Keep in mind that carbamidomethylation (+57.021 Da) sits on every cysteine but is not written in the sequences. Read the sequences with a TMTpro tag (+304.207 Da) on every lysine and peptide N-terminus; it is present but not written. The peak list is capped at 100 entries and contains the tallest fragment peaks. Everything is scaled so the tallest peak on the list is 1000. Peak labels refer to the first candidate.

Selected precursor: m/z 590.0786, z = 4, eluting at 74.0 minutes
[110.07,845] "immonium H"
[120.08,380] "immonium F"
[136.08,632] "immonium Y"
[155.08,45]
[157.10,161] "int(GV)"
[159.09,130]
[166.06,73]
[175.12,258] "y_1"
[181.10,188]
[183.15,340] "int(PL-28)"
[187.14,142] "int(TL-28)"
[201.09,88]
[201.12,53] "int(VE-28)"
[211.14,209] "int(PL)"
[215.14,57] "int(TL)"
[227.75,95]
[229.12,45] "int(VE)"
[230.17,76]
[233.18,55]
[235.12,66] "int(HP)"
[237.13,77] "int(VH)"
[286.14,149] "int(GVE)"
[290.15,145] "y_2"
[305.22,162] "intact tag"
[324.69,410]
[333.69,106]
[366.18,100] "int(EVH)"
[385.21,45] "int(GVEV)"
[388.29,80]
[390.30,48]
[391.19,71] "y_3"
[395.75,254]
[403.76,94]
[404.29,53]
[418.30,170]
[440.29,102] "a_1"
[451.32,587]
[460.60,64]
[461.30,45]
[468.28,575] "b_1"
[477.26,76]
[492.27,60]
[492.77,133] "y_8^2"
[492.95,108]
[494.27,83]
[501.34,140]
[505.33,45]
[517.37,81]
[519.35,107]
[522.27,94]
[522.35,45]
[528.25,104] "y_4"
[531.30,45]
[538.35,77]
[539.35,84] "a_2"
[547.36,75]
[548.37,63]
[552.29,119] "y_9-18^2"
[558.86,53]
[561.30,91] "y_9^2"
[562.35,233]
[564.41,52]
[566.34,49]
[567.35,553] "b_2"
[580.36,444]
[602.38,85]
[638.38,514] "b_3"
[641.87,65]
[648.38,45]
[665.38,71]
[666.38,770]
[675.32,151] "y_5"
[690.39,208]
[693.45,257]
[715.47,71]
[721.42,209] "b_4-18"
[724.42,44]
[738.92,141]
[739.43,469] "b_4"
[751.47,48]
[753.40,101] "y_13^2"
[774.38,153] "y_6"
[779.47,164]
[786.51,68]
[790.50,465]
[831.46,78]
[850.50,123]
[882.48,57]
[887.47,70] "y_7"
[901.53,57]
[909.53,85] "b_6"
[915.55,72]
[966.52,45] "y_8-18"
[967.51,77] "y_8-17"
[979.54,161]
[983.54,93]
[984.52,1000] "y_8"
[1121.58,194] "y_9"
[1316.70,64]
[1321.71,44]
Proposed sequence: YVATLGVEVHPLVFHTN[+0.9840]R, probability 99%
Calculated mass: 2356.2864 Da
Error: -0.5 ppm
Bonds covered: 15 of 17
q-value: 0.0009
From protein: GTP-binding nuclear protein Ran (RAN, P62826)
Protein's organism: Homo sapiens

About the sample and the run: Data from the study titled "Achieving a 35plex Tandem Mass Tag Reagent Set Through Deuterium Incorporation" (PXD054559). Biological source: Homo sapiens. Sample conditions: material: cells. Enzyme: trypsin. Precursor fragmentation: HCD.